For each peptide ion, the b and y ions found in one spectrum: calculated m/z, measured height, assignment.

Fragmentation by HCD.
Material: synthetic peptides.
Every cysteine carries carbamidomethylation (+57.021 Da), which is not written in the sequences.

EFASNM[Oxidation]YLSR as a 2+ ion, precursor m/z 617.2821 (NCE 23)
'175.119': 150 (y1)
'262.151': 789 (y2)
'277.118': 420 (b2)
'343.171': 20 (y5++)
'348.155': 140 (b3)
'375.235': 330 (y3)
'400.192': 150 (y6++)
'435.187': 120 (b4)
'443.708': 559 (y7++)
'479.227': 819 (y8++)
'538.298': 460 (y4)
'549.230': 30 (b5)
'552.761': 160 (y9++)
'685.334': 420 (y5)
'696.266': 30 (b6)
'799.377': 579 (y6)
'886.409': 949 (y7)
'957.446': 999 (y8)
'972.413': 40 (b8)

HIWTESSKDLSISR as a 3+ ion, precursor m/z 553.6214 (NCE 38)
'175.119': 330 (y1)
'251.150': 709 (b2)
'262.151': 120 (y2)
'375.235': 150 (y3)
'409.740': 80 (y7++)
'437.230': 120 (b3)
'453.256': 40 (y8++)
'462.267': 579 (y4)
'496.772': 110 (y9++)
'538.277': 100 (b4)
'542.757': 70 (b9++)
'561.293': 70 (y10++)
'575.351': 779 (y5)
'611.817': 140 (y11++)
'667.320': 90 (b5)
'690.378': 999 (y6)
'704.857': 110 (y12++)
'754.352': 30 (b6)
'761.399': 30 (y13++)
'818.473': 160 (y7)
'841.384': 30 (b7)
'905.505': 170 (y8)
'992.537': 220 (y9)
'1121.580': 160 (y10)
'1222.627': 160 (y11)

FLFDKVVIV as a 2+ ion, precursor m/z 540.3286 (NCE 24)
'118.086': 290 (y1)
'231.170': 340 (y2)
'261.160': 480 (b2)
'375.713': 20 (b6++)
'408.228': 40 (b3)
'410.252': 20 (y7++)
'425.247': 110 (b7++)
'466.794': 20 (y8++)
'481.789': 120 (b8++)
'523.255': 10 (b4)
'557.402': 20 (y5)
'651.350': 30 (b5)
'672.429': 110 (y6)
'750.419': 140 (b6)
'819.497': 999 (y7)
'849.487': 949 (b7)
'932.582': 60 (y8)
'962.571': 509 (b8)

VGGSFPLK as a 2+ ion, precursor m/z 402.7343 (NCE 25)
'147.113': 30 (y1)
'157.097': 130 (b2)
'214.119': 10 (b3)
'357.250': 160 (y3)
'504.318': 30 (y4)
'591.350': 20 (y5)
'648.372': 260 (y6)
'705.393': 999 (y7)